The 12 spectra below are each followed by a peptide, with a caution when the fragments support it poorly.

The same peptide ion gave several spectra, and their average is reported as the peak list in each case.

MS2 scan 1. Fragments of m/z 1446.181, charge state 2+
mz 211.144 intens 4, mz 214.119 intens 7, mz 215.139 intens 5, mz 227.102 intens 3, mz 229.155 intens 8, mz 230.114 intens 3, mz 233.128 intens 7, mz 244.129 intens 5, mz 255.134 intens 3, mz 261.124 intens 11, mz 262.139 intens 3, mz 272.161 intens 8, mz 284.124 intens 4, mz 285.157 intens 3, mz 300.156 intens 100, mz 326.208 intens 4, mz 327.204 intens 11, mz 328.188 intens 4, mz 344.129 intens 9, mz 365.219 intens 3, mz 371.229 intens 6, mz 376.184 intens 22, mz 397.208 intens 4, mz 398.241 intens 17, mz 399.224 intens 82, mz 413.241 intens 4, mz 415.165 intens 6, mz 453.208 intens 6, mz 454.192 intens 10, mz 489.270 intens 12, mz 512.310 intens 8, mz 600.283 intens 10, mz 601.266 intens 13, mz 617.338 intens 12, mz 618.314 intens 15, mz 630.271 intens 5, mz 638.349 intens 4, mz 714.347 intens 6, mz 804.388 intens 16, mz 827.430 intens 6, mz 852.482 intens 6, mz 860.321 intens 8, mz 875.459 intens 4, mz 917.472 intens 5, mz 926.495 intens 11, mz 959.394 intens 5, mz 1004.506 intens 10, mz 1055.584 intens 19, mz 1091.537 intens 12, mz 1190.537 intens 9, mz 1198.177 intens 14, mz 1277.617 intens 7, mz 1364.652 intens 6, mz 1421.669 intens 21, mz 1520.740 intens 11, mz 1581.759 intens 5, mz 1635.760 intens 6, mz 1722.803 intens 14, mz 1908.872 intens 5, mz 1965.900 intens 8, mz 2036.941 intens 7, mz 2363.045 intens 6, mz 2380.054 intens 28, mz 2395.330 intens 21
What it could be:
1. DAIVIPMDAGWSDVGSWSSLWEINDK (confidence 99%)
Matched intensity: 63%
Backbone bonds with an ion: 20 of 25
Ion assignments:
211.144 internal IP
244.129 y2-H2O
262.139 y2
272.161 a3
300.156 b3
344.129 internal PMD
371.229 a4
376.184 y3
399.224 b4
415.165 internal PMDA
489.270 y4
512.310 b5
618.314 y5
804.388 y6
917.472 y7
1004.506 y8
1091.537 y9
1190.537 y21 2+
1277.617 y10
1364.652 y11
1421.669 y12
1520.740 y13
1635.760 y14
1722.803 y15
1908.872 y16
1965.900 y17
2036.941 y18
2363.045 y21-NH3
2380.054 y21

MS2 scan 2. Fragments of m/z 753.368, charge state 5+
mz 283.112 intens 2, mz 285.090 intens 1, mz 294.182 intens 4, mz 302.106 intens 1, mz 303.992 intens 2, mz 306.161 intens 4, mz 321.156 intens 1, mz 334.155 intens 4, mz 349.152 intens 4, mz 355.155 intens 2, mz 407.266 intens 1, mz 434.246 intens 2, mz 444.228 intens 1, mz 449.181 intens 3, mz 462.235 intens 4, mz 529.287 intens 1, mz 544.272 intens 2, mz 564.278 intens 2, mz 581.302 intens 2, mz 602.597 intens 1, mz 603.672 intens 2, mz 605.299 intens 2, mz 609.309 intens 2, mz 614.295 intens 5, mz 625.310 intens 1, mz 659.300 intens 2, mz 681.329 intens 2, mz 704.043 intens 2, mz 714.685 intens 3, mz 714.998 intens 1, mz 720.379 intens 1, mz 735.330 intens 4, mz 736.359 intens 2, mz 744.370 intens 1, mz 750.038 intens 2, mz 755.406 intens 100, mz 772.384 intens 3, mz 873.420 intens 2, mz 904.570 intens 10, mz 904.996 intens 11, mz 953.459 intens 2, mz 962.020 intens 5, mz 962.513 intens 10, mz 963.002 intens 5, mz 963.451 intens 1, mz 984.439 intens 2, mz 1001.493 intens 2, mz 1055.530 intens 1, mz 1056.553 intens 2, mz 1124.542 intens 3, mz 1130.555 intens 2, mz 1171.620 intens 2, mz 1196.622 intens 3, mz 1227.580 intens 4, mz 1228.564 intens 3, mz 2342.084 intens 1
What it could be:
1. ATWKKPWMNSYGHSLTTSTSISAPEQTLDFSYK (confidence 60%)
Ion assignments:
544.272 y4
605.299 y10-H2O 2+
614.295 y10 2+
659.300 y5
772.384 y6
873.420 y7
1001.493 y8
1124.542 b20-NH3 2+
1227.580 y10
1228.564 y10 M+1

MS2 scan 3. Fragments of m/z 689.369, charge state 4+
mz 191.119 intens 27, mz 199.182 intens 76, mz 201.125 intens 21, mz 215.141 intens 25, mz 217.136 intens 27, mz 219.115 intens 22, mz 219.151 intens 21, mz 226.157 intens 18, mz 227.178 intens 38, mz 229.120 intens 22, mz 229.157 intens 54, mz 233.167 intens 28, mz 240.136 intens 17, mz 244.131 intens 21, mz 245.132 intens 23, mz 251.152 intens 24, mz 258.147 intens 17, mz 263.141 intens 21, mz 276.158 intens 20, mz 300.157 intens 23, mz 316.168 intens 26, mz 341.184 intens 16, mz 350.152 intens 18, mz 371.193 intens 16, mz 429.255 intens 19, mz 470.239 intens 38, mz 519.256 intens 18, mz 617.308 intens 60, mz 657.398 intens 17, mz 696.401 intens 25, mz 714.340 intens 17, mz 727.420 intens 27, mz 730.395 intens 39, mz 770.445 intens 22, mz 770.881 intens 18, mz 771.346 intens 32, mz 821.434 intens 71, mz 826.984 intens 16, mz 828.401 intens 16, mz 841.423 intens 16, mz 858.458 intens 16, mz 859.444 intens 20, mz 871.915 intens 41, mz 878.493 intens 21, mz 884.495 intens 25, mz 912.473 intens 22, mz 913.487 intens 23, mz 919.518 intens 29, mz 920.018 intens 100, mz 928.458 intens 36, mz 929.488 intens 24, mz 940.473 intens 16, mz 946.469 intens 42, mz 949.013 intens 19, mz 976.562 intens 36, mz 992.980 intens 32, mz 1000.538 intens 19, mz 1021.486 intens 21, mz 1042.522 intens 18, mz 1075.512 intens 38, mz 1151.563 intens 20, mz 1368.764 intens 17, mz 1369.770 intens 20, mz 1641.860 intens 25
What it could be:
1. APFIALNMAAIPKDLIESELFGHEK (confidence 99%)
Matched intensity: 35%
Backbone bonds with an ion: 14 of 24
Ion assignments:
258.147 y2-H2O
276.158 y2
316.168 b3
341.184 internal PKD
429.255 b4
470.239 y4
617.308 y5
696.401 internal PKDLIE
727.420 b7
730.395 y6
821.434 y14 2+
858.458 b8
859.444 y7
912.473 b9-NH3
913.487 y16 2+
928.458 y8-H2O
946.469 y8
949.013 y17 2+
1000.538 b10
1075.512 y9
1641.860 y14

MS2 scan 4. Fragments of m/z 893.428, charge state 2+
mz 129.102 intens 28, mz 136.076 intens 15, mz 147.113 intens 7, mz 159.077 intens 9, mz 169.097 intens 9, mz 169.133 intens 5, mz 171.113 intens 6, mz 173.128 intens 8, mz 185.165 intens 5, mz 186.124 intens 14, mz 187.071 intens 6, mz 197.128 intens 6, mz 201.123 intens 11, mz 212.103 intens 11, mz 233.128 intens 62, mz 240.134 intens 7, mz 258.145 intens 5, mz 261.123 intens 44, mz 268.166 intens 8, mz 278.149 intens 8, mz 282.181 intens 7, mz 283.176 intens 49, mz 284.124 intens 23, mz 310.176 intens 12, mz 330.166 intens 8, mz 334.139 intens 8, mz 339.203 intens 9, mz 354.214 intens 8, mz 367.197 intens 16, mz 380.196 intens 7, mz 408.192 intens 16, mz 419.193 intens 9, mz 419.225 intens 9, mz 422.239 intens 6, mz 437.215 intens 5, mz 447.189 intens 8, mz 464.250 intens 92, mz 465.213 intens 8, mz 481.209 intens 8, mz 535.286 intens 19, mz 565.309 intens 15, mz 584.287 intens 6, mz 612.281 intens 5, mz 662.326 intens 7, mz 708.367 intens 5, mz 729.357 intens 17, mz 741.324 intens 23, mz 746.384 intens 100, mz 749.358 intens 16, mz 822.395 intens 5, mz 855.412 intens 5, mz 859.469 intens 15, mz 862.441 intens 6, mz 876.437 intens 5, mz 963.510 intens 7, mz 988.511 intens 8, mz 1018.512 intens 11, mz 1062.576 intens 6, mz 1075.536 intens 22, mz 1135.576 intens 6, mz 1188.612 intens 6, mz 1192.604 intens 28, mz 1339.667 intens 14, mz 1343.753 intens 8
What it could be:
1. DAPYFGFEIPNAPGKY (confidence 99%)
Matched intensity: 73%
Backbone bonds with an ion: 12 of 15
Ion assignments:
136.076 immonium Y
159.077 a2
169.097 internal AP
186.124 internal GK
187.071 b2
212.103 internal PN
233.128 internal PY-CO
261.123 internal PY
283.176 internal PGK
284.124 b3
310.176 y2
334.139 internal GFE
354.214 internal APGK
367.197 y3
380.196 internal PNAP
408.192 internal PYF
419.193 a4
437.215 internal PNAPG
447.189 b4
464.250 y4
465.213 internal PYFG
481.209 internal FGFE
535.286 y5
565.309 internal PNAPGK
612.281 internal PYFGF
729.357 y7-NH3
741.324 internal PYFGFE
746.384 y7
859.469 y8
988.511 y9
1135.576 y10
1192.604 y11
1339.667 y12

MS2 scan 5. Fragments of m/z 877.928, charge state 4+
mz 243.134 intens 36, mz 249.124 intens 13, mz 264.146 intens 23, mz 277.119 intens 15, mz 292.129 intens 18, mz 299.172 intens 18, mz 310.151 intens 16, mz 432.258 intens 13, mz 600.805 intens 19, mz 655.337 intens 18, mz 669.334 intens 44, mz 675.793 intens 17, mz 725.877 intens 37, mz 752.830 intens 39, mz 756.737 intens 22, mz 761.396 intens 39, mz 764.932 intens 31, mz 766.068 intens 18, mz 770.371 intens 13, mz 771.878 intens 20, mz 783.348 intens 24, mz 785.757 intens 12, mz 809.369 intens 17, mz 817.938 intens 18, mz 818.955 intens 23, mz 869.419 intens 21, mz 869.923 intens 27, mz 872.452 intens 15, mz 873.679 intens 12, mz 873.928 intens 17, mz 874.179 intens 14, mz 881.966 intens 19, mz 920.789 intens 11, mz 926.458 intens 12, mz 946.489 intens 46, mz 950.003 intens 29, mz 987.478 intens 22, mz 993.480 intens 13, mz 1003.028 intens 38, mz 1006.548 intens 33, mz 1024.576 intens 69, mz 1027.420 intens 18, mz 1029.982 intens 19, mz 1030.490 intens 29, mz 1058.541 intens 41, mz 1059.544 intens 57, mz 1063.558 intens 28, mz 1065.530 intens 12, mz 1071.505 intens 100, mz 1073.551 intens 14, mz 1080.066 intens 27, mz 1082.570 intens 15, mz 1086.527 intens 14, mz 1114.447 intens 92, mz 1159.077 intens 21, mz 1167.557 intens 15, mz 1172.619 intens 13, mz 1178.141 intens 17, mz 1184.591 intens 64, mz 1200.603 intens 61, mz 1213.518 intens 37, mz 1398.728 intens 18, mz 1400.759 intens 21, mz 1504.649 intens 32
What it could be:
1. AYTTLRDELHHLALQELPGHVSEDC[+57.0215]FTAER (confidence 99%)
Matched intensity: 48%
Backbone bonds with an ion: 13 of 29
Ion assignments:
243.134 internal EL
249.124 internal FT
600.805 b10 2+
669.334 b11 2+
675.793 y11 2+
725.877 b12 2+
752.830 y13 2+
761.396 b13 2+
766.068 b20 3+
770.371 y20 3+
783.348 y6
809.369 y14 2+
817.938 b14 2+
873.679 precursor-NH3 4+
873.928 precursor-NH3 4+ M+1
874.179 precursor-NH3 4+ M+2
881.966 b15 2+
946.489 b16 2+
1003.028 b17 2+
1027.420 y8
1029.982 y18 2+
1030.490 y18 2+ M+1
1080.066 b19 2+
1086.527 y19 2+
1114.447 y9
1172.619 a10
1200.603 b10
1213.518 y10
1504.649 y13

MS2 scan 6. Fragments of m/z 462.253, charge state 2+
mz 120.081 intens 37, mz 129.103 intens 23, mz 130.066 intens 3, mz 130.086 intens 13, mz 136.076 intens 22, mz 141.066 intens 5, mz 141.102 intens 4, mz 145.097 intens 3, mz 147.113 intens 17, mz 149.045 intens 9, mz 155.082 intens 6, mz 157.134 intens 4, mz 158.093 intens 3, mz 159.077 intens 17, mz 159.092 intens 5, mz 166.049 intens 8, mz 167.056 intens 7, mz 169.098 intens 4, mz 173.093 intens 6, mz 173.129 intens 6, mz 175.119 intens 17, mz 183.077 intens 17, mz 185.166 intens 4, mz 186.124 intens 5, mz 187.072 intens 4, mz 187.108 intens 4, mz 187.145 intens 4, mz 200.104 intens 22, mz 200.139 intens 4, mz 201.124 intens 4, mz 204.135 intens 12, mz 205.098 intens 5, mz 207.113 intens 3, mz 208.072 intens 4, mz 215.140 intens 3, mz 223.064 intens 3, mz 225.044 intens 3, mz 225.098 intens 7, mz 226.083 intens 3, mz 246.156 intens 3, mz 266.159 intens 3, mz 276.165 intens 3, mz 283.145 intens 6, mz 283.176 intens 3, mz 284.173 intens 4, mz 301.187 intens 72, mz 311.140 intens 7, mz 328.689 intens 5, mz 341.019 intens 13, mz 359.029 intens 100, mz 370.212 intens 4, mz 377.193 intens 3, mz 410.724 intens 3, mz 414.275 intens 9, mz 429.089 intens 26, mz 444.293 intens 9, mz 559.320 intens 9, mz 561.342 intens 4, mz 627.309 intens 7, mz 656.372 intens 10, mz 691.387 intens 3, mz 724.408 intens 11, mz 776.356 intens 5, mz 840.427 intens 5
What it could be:
1. AQYFLPGK (confidence 99%)
Matched intensity: 41%
Backbone bonds with an ion: 6 of 7
Ion assignments:
120.081 immonium F
129.103 y1-H2O
130.086 y1-NH3
136.076 immonium Y
147.113 y1
183.077 b2-NH3
186.124 y2-H2O
187.108 y2-NH3
200.104 b2
204.135 y2
283.176 y3-H2O
301.187 y3
414.275 y4
561.342 y5
724.408 y6

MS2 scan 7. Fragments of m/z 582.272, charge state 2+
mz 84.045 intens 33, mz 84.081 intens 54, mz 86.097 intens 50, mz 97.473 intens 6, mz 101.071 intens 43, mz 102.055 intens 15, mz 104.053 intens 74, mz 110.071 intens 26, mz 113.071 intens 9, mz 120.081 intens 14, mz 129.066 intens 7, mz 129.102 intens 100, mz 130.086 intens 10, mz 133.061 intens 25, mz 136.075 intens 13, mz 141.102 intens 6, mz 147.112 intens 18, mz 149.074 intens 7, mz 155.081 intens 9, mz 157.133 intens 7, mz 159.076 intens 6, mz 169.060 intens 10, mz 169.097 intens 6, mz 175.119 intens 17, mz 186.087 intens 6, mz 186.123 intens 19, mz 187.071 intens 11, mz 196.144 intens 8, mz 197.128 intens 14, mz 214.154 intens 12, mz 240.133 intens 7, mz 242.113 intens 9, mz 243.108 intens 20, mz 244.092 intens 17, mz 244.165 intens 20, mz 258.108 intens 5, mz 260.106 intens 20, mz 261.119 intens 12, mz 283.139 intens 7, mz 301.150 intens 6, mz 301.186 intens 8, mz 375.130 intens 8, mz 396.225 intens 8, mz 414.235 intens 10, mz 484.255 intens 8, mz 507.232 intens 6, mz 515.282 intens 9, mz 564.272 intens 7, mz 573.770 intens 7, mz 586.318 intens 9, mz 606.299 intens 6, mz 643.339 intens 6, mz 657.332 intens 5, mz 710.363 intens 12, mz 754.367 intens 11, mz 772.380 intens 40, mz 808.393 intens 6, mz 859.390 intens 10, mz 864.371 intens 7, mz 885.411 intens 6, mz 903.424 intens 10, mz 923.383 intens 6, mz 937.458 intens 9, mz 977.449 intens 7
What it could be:
1. DGKLTAGEMQGG (confidence 99%)
Matched intensity: 49%
Backbone bonds with an ion: 8 of 11
Ion assignments:
84.045 immonium E-H2O
84.081 immonium K-NH3
86.097 immonium L/I
101.071 immonium Q
102.055 immonium E
104.053 immonium M
133.061 y2
243.108 y3-H2O
244.092 y3-NH3
258.108 internal AGE
261.119 y3
283.139 b3-H2O
301.150 b3
375.130 y4-NH3
396.225 b4-H2O
414.235 b4
515.282 b5
586.318 b6
643.339 b7
754.367 b8-H2O
772.380 b8
885.411 b9-H2O
903.424 b9

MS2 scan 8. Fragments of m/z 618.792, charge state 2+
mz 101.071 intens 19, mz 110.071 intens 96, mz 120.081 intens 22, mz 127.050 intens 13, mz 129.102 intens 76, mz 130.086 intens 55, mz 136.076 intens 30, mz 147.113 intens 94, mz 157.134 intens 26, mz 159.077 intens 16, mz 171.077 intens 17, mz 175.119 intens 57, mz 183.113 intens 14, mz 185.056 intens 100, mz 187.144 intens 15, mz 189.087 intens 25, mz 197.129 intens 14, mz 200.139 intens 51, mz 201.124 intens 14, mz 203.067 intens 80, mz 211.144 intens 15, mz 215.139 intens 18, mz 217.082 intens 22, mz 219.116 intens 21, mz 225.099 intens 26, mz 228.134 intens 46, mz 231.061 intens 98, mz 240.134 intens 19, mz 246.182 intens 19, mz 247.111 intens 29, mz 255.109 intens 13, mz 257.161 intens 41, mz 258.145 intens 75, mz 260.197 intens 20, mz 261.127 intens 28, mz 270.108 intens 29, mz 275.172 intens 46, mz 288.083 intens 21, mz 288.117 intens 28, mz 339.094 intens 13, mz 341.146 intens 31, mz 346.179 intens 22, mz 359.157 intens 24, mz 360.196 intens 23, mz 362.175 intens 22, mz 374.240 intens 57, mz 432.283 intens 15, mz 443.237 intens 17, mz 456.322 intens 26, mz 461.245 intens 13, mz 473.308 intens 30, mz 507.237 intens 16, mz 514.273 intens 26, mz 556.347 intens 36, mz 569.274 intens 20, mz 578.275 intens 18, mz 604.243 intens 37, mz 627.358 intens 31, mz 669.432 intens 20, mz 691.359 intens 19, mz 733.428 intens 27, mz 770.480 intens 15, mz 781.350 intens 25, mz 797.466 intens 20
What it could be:
1. DDGN[+0.9840]TIM[+15.9949]VVQK (confidence 99%)
Matched intensity: 42%
Backbone bonds with an ion: 7 of 10
Ion assignments:
101.071 immonium Q
129.102 y1-H2O
130.086 y1-NH3
147.113 y1
203.067 a2
231.061 b2
257.161 y2-H2O
258.145 y2-NH3
275.172 y2
288.083 b3
346.179 internal M[+15.9949]VV
360.196 internal IM[+15.9949]V
362.175 internal TIM[+15.9949]
374.240 y3
461.245 internal TIM[+15.9949]V
473.308 y4
556.347 y5-CH4SO
669.432 y6-CH4SO
733.428 y6
770.480 y7-CH4SO

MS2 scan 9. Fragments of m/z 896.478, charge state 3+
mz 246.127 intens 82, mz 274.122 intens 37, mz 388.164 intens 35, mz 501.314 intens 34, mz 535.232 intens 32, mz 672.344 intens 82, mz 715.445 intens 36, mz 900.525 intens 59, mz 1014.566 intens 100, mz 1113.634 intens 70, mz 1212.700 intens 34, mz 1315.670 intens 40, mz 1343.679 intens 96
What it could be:
1. C[+57.0215]INFLEKPSEGSIVVNGQTINLVR (confidence 90%)
Matched intensity: 70%
Backbone bonds with an ion: 9 of 23
Ion assignments:
246.127 a2
274.122 b2
388.164 b3
501.314 y4
535.232 b4
715.445 y6
900.525 y8
1014.566 y9
1113.634 y10
1212.700 y11

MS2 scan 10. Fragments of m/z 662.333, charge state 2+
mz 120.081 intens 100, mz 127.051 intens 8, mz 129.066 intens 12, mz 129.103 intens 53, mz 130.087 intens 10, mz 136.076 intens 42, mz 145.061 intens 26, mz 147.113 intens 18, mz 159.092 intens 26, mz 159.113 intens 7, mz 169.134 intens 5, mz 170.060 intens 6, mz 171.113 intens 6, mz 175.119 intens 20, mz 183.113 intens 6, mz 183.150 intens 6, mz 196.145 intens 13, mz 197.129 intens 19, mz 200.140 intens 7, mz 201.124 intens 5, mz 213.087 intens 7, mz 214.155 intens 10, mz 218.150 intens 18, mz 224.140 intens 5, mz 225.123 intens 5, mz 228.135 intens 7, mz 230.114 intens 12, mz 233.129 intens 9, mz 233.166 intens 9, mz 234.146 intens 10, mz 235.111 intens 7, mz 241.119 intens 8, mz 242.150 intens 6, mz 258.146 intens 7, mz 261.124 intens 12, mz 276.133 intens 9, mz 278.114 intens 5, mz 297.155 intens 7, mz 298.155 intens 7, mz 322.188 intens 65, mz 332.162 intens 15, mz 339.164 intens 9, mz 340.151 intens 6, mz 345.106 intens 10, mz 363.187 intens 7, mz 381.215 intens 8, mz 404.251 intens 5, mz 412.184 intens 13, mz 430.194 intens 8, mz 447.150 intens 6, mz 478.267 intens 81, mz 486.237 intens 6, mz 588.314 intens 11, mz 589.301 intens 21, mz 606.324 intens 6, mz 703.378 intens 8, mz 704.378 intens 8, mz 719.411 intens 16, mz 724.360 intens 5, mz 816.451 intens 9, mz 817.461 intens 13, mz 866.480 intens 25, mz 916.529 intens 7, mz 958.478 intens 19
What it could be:
1. DGN[+0.9840]GLFIQPYAK (confidence 99%)
Matched intensity: 54%
Backbone bonds with an ion: 8 of 11
Ion assignments:
120.081 immonium F
129.103 y1-H2O
130.087 y1-NH3
136.076 immonium Y
145.061 a2
147.113 y1
171.113 internal GL
200.140 y2-H2O
201.124 y2-NH3
214.155 internal IQ-CO
218.150 y2
233.129 internal PY-CO
235.111 internal YA
242.150 internal IQ
261.124 internal PY
332.162 internal PYA
345.106 b4
381.215 y3
478.267 y4
589.301 y5-NH3
606.324 y5
719.411 y6
866.480 y7

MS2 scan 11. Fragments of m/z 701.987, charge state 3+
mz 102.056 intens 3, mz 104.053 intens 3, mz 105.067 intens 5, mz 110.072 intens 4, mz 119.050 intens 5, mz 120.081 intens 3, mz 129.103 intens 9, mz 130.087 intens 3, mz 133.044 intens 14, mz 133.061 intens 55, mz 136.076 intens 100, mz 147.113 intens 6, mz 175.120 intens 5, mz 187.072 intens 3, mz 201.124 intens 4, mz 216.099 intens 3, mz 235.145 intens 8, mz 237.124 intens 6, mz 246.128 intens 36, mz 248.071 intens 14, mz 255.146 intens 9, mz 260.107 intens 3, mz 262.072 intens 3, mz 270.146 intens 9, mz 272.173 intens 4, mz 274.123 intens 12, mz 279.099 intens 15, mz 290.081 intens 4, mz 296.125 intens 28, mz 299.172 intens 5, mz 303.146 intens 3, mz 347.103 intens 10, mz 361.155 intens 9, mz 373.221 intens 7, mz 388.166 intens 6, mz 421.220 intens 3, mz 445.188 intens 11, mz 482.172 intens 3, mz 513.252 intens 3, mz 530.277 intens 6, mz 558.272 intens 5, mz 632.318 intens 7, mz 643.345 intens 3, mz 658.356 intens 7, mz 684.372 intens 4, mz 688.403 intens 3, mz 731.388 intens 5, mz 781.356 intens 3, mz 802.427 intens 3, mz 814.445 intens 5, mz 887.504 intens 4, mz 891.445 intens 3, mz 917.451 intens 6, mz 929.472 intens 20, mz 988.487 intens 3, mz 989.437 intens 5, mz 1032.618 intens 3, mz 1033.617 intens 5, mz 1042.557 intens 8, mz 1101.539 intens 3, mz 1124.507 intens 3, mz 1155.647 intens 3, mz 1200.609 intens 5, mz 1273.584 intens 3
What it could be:
1. C[+57.0215]INGITANKEVC[+57.0215]EGYVYN (confidence 90%)
Matched intensity: 57%
Backbone bonds with an ion: 8 of 17
Ion assignments:
102.056 immonium E
133.044 a1
133.061 y1
136.076 immonium Y
187.072 internal EG
246.128 a2
260.107 internal VC[+57.0215]
274.123 b2
279.099 y2-NH3
290.081 internal C[+57.0215]E
296.125 y2
347.103 internal C[+57.0215]EG
388.166 b3
445.188 b4
530.277 a5
558.272 b5
1101.539 b10
1200.609 b11

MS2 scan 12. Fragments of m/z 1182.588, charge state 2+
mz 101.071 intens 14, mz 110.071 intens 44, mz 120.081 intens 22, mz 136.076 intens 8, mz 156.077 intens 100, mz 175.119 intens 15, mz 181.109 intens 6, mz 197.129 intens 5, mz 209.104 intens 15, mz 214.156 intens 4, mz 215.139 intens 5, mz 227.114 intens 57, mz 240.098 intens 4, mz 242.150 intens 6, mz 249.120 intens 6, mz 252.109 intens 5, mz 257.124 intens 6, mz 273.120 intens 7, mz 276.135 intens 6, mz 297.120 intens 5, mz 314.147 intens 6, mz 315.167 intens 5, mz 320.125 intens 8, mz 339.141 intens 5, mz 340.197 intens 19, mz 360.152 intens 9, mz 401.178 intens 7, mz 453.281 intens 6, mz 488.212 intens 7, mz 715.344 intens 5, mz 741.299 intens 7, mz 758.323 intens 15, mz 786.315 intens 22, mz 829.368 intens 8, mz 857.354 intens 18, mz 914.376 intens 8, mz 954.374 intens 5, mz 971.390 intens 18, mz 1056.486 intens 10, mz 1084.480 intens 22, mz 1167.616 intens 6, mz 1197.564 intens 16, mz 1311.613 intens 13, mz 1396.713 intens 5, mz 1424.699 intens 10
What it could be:
1. DGFQSNHAGGILGGISSGQQIIAH (confidence 99%)
Matched intensity: 88%
Backbone bonds with an ion: 13 of 23
Ion assignments:
101.071 immonium Q
110.071 immonium H
120.081 immonium F
156.077 y1
209.104 y2-H2O
214.156 internal QI-CO
227.114 y2
242.150 internal QI
252.109 internal NH
257.124 internal QQ
273.120 internal SGQ
276.135 internal FQ
314.147 internal GQQ
315.167 internal GGIS
320.125 b3
339.141 internal SNH
340.197 y3
360.152 internal SSGQ
401.178 internal SGQQ
453.281 y4
758.323 a7
786.315 b7
829.368 a8
857.354 b8
914.376 b9
954.374 b10-NH3
971.390 b10
1056.486 a11
1084.480 b11
1167.616 y12
1197.564 b12
1311.613 b14
1396.713 a15
1424.699 b15

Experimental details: The sample was prepared from Escherichia coli. Tandem mass spectra were obtained by HCD.